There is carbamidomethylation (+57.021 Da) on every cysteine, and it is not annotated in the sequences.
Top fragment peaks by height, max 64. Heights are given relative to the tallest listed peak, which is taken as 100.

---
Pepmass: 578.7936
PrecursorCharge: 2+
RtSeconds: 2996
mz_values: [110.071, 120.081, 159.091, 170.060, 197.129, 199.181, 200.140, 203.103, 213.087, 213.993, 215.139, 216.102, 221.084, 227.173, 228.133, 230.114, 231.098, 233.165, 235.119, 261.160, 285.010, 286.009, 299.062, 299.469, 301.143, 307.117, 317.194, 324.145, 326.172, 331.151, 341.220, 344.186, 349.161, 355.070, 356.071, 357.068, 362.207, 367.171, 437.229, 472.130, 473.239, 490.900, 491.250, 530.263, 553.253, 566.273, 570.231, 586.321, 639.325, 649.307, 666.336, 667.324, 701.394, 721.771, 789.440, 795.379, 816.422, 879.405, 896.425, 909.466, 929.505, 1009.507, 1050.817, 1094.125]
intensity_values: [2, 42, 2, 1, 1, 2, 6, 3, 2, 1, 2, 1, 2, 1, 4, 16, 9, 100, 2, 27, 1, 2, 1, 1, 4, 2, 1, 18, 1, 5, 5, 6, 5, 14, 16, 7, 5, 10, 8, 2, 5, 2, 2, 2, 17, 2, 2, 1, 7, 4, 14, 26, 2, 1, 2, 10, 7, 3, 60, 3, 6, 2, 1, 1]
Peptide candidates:
  FITEIWHPN - 99%
Modifications: none
Molecular formula: C56H77N13O14
Error: +1.2 ppm
Measured neutral mass: 1155.573 Da
Order not fixed by the main ion series: P8-N9
Interpreted peaks: 110.071 -> H immonium; 120.081 -> F immonium; 159.091 -> W immonium; 197.129 -> internal IT-H2O; 203.103 -> internal TE-CO; 213.087 -> y2-NH3; 215.139 -> internal IT; 230.114 -> y2; 231.098 -> internal TE; 233.165 -> a2; 235.119 -> internal HP; 261.160 -> b2; 324.145 -> internal WH; 349.161 -> y3-H2O; 362.207 -> b3; 367.171 -> y3; 437.229 -> internal IWH; 473.239 -> b4-H2O; 491.250 -> b4; 530.263 -> internal TEIW; 553.253 -> y4; 566.273 -> internal EIWH; 586.321 -> b5-H2O; 649.307 -> y5-NH3; 666.336 -> y5; 795.379 -> y6; 879.405 -> y7-NH3; 896.425 -> y7; 909.466 -> b7-H2O; 1009.507 -> y8

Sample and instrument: Organism(s): Homo sapiens. Dissociation method: HCD.